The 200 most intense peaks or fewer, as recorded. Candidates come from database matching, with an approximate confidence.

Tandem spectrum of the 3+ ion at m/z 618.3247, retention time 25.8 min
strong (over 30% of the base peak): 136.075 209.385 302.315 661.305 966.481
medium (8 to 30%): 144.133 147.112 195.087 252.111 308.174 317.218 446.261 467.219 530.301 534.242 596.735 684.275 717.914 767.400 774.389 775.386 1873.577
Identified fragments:
147.112,y1 +K
317.218,y3 +AV
446.261,y4 +E
767.400,y7 +ASY
966.481,y10 +AGA
195.087,b2 +GH
308.174,b3 +L
661.305,b6 +SHE
774.389,b7 +L
136.075,immonium Y
775.386,b7 isotope
Top candidate: GHLSHELIAGAASYEAVK, very high, 99%
Modified residues: none | Mass error: +2.4 ppm | Explained intensity: 48%

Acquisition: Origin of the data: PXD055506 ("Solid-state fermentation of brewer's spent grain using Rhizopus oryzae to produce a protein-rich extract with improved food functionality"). The study covers Hordeum vulgare and Rhizopus arrhizus. Sample details: treatment: solid-state fermentation with Rhizopus oryzae; material: brewer's spent grain. The peptides come from proteins digested with trypsin. Mass spectrometer: Q Exactive HF. Fragmentation method: HCD.